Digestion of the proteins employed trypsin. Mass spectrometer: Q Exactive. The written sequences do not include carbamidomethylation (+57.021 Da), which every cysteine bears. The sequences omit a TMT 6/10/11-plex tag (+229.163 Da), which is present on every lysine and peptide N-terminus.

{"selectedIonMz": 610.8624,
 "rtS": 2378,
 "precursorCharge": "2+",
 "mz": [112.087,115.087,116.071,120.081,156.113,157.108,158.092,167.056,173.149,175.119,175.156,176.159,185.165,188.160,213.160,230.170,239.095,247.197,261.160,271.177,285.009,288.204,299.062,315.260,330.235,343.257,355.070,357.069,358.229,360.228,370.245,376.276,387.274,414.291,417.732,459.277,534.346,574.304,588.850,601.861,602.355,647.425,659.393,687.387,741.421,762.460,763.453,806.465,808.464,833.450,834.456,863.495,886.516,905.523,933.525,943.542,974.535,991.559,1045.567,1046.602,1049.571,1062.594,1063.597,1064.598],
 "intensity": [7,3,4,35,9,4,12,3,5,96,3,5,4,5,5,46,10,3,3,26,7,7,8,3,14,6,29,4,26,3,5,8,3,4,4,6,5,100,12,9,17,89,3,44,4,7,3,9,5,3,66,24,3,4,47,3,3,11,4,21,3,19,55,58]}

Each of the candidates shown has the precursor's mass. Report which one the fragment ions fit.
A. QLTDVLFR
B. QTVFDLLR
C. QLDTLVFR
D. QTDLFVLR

D, QTDLFVLR. Ion types: b and y; matched: 6 for A, 8 for B, 6 for C and 12 for D.

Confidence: 99%
Ion assignments:
m/z 175.119: y_1 +R
m/z 288.204: y_2 +L
m/z 387.274: y_3 +V
m/z 647.425: y_5 +LF
m/z 863.495: y_7 +TD
m/z 358.229: b_1 +Q
m/z 459.277: b_2 +T
m/z 574.304: b_3 +D
m/z 687.387: b_4 +L
m/z 834.456: b_5 +F
m/z 933.525: b_6 +V
m/z 1046.602: b_7 +L
m/z 157.108: y_1-H2O
m/z 158.092: y_1-NH3
m/z 271.177: y_2-NH3
m/z 370.245: y_3-NH3
m/z 330.235: a_1
m/z 659.393: a_4
m/z 806.465: a_5
m/z 601.861: p-H2O 2+
m/z 602.355: p-NH3 2+
m/z 185.165: internal VL-CO
m/z 213.160: internal VL
m/z 261.160: internal LF
m/z 360.228: internal LFV
m/z 112.087: immonium R-NH3
m/z 120.081: immonium F
m/z 230.170: tag ion